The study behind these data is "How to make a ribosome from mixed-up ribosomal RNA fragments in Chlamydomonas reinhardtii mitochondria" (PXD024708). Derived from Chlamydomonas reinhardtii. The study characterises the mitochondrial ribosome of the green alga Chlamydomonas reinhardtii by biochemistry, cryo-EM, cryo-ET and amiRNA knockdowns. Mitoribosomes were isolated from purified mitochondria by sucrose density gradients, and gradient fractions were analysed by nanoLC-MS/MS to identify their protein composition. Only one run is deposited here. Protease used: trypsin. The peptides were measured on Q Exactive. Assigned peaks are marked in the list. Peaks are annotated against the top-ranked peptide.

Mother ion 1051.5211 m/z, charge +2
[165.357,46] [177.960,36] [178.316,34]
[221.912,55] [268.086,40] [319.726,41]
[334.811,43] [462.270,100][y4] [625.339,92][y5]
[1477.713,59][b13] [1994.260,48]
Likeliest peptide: GPLAEREPDHIFDYPAFK (tentative)
Observed mass: 2101.028 Da